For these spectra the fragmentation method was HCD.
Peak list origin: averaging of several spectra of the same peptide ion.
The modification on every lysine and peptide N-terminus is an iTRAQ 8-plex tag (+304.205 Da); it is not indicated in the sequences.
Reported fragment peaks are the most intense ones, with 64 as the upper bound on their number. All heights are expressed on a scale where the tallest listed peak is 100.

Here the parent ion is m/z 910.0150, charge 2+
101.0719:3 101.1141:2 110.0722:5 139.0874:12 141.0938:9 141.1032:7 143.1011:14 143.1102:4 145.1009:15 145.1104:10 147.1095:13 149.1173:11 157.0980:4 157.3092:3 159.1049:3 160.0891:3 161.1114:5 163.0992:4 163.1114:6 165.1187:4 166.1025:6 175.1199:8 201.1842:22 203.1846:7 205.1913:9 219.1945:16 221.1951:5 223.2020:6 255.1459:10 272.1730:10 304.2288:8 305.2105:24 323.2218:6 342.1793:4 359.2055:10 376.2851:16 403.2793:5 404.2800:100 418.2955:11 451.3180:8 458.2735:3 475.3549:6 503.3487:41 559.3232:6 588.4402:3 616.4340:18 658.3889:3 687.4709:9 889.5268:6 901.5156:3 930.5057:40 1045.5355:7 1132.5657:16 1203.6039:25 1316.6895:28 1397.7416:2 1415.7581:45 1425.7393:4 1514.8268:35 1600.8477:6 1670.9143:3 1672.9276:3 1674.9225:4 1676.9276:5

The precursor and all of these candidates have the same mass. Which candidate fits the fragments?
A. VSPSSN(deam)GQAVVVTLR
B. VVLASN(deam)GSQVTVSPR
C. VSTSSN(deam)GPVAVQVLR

Selected: B, VVLASN(deam)GSQVTVSPR.

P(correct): 99%
Peak labels: 101.0719 immonium Q | 175.1199 y(1) | 255.1459 y(2)-NH3 | 272.1730 y(2) | 305.2105 tag ion | 342.1793 y(3)-NH3 | 359.2055 y(3) | 376.2851 a(1) | 404.2800 b(1) | 458.2735 y(4) | 475.3549 a(2) | 503.3487 b(2) | 559.3232 y(5) | 588.4402 a(3) | 616.4340 b(3) | 658.3889 y(6) | 687.4709 b(4) | 889.5268 b(6) | 901.5156 precursor-NH3^2 | 930.5057 y(9) | 1045.5355 y(10) | 1132.5657 y(11) | 1203.6039 y(12) | 1316.6895 y(13) | 1397.7416 y(14)-H2O | 1415.7581 y(14)